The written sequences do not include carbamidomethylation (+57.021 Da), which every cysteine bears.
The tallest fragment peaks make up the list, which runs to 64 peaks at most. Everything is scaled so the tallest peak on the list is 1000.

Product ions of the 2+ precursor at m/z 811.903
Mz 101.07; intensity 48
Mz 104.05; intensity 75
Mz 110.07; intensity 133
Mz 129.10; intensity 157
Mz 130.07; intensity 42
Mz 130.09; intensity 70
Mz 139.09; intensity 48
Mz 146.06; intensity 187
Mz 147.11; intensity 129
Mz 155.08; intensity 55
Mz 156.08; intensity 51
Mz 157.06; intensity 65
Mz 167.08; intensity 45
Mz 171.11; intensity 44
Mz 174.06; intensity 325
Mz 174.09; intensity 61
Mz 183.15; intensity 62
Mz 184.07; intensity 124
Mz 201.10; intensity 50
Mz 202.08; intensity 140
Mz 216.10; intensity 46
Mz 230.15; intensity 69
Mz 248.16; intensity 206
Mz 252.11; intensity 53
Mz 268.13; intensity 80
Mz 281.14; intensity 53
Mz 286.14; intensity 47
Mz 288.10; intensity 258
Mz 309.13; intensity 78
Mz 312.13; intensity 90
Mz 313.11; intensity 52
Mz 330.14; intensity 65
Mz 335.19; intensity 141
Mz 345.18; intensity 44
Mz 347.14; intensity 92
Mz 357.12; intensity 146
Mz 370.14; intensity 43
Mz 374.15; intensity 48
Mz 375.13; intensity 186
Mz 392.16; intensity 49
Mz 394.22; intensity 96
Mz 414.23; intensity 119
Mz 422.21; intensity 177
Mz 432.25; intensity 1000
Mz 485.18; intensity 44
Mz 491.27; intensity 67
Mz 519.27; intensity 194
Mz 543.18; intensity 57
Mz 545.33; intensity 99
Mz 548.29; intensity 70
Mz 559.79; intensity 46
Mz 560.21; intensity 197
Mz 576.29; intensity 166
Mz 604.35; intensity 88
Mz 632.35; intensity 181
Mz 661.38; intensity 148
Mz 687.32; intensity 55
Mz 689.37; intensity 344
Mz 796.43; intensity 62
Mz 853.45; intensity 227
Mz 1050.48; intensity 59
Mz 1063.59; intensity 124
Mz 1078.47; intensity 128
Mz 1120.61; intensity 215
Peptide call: [+42.0106]-MNSQGPLGGGHIPSTK (99%)
Modified residues: acetylation on the N-terminus
Chemical formula: C68H111N21O23S
Calculated monoisotopic mass: 1621.7882 Da
Bonds covered: 12 of 15
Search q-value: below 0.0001
Protein match: Espin (Espn, Q9DD12)
Residues: 1-16
Taxon: Mus musculus
Precursor neutral mass: 1621.791 Da
Peaks accounted for:
imm Q: 101.07
imm M: 104.05
imm H: 110.07
y1-H2O: 129.10
y1-NH3: 130.09
a1: 146.06
y1: 147.11
internal GP: 155.08
internal LG: 171.11
b1: 174.06
internal NS-CO: 174.09
internal NS-H2O: 184.07
internal NS: 202.08
internal SQ: 216.10
y2-H2O: 230.15
y2: 248.16
internal GGH: 252.11
internal PST-H2O: 268.13
internal PST: 286.14
b2: 288.10
internal GGGH: 309.13
internal NSQ-H2O: 312.13
internal NSQ: 330.14
y3: 335.19
a3: 347.14
b3-H2O: 357.12
b3: 375.13
y4-H2O: 414.23
y4: 432.25
b4-H2O: 485.18
internal PLGGGH: 519.27
b5-NH3: 543.18
y5: 545.33
b5: 560.21
y8: 796.43
y9: 853.45
a11: 1050.48
y11: 1063.59
b11: 1078.47
y12: 1120.61

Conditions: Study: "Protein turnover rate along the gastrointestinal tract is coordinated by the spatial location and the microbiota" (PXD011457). Origin (species): Mus musculus. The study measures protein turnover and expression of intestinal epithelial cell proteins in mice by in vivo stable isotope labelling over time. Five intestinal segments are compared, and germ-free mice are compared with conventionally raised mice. Recorded for this sample: fraction: SAX fraction pH 11. Proteins were subjected to digestion with trypsin. Fragmentation type: HCD.